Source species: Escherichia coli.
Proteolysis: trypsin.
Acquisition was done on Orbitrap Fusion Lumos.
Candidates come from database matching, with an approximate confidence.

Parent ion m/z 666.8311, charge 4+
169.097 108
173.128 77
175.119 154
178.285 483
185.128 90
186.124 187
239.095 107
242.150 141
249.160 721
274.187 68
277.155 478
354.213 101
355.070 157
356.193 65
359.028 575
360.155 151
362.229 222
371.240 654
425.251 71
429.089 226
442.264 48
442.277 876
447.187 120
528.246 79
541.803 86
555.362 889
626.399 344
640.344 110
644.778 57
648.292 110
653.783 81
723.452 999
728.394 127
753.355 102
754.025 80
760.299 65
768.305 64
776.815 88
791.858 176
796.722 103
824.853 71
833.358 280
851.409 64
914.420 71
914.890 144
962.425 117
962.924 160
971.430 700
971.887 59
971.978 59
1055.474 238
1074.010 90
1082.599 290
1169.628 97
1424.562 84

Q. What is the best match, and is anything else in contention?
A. IYIQNVDHC[Carbamidomethyl]NTHSPFDPAIAPVR
Est. probability: 99%

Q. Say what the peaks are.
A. 175.119 [y1], 274.187 [y2], 371.240 [y3], 186.124 [y3^2], 442.277 [y4], 555.362 [y5], 626.399 [y6], 723.452 [y7], 362.229 [y7^2], 1082.599 [y10], 541.803 [y10^2], 1169.628 [y11], 1074.010 [y19^2], 796.722 [y21^3], 277.155 [b2], 791.858 [b13^2], 528.246 [b13^3], 971.430 [b16^2], 1055.474 [b18^2], 354.213 [y3-17], 425.251 [y4-17], 962.425 [b16-18^2], 962.924 [b16-17^2], 249.160 [a2], 169.097 [int PA], 185.128 [int AI], 242.150 [int IQ], 356.193 [int IQN], 360.155 [int PFD], 447.187 [int SPFD]

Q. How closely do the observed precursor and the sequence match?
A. The expected m/z is 666.8301, making the error +1.4 ppm.

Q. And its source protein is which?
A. Ribonucleoside-diphosphate reductase 1 subunit alpha (nrdA, P00452), residues 412 to 434.